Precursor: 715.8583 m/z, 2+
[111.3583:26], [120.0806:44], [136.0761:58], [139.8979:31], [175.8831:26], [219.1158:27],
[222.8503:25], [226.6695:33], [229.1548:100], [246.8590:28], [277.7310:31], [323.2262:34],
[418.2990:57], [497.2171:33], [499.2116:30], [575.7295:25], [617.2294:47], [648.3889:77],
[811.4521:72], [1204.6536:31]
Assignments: imm(Y) = 136.0761; y2 = 229.1548; b1 = 418.2990; b3 = 648.3889; b4 = 811.4521
Proposed peptide: [TMTpro]-ITEYLC[Methylthio]EPL
Probability: 0.98
Mods: a TMTpro tag on the N-terminus and methylthio (MMTS) blocking on C6
Molecular formula: C58[13C]7H104N10[15N]2O19S2
Calculated monoisotopic mass: 1429.7158 Da
Share of listed intensity explained: 44%
Neutral mass: 1429.702 Da
Specificity: one end was not made by the enzyme

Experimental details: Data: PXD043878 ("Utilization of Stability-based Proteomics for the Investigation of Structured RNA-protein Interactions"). The biological source of the sample is Homo sapiens. The sample: strain: LNCaP; material: nuclear lysate. Protease used: trypsin. Instrument used: Orbitrap Exploris 480. Fragmentation used: HCD.